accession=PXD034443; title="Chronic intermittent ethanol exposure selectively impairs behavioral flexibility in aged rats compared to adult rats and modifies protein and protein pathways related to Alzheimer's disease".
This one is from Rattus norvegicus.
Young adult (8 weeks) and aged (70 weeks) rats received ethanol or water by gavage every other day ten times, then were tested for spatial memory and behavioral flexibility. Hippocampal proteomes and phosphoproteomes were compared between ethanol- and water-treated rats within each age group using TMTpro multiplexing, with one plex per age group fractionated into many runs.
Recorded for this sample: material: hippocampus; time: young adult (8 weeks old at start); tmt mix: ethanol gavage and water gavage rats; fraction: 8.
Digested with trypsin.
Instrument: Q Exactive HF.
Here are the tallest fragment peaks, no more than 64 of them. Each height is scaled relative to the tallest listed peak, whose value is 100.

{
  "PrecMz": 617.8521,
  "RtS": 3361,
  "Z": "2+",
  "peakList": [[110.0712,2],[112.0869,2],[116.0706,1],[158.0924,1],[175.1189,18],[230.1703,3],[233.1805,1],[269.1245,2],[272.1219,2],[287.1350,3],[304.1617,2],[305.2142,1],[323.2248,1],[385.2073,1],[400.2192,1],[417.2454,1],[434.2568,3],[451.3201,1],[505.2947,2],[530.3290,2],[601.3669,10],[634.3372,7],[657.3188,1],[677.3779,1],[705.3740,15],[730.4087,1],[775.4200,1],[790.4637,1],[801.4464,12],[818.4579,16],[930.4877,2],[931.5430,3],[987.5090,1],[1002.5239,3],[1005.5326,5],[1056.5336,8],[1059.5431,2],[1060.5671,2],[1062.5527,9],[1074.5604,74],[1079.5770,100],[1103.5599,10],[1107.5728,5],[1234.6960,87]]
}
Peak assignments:
1234.6960,p
175.1189,y1
818.4579,b5
705.3740,b4
801.4464,y7
601.3669,y5
634.3372,b3
931.5430,b6
434.2568,b1
287.1350,y2-NH3
530.3290,y4
272.1219,internal AEA
505.2947,b2
112.0869,Imm-R-NH3
304.1617,y2
790.4637,a5
305.2142,intact tag
158.0924,y1-NH3
400.2192,y3-NH3
730.4087,y6
385.2073,internal AEAL
677.3779,a4
417.2454,y3
Sequences that fit:
#1 [+304.2071]-EAEALIER [high, 99%]
Modifications: a TMTpro tag on the N-terminus; Precursor mass error: +0.6 ppm; Cleavages seen: 7 of 7; Source protein: Vacuolar protein sorting-associated protein 52 homolog (Vps52, O55166); Residues: 618-625; Neutral mass: 1233.690 Da; Residues whose order the peaks leave open: none